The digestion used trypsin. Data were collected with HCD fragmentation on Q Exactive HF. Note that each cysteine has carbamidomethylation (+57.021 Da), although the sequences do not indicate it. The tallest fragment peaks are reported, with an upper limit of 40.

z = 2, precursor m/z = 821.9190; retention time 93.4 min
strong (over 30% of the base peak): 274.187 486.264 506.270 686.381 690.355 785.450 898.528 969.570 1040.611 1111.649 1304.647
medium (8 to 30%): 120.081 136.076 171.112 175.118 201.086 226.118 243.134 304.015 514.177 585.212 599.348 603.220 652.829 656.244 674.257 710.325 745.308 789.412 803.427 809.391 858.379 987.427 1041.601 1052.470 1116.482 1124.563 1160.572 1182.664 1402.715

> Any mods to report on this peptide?
No, none.

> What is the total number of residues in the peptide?
The peptide is 16 residues long.

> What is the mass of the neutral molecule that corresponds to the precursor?
The neutral mass is 1641.823 Da, from (m/z − 1.00728) × 2.

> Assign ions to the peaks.
- y1 +R, 175.118
- y2 +V, 274.187
- y4 +PD, 486.264
- y5 +L, 599.348
- y6 +S, 686.381
- y7 +V, 785.450
- y8 +L, 898.528
- y9 +A, 969.570
- y10 +A, 1040.611
- y11 +A, 1111.649
- b6, 603.220
- b7 +A, 674.257
- b9 +AL, 858.379
- b5-H2O, 514.177
- b6-H2O, 585.212
- b7-H2O, 656.244
- internal EA, 201.086

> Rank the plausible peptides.
ESDEAAAALVSLPDVR 99%

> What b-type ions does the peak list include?
b6, b7 and b9.

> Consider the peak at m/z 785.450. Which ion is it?
m/z 785.450 is y7: the last 7 residues (VSLPDVR), charge 1+.

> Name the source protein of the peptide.
ParA family protein (JAZ07_05995, A0A9E4KAJ5, Candidatus Thiodiazotropha), residues 88 to 103.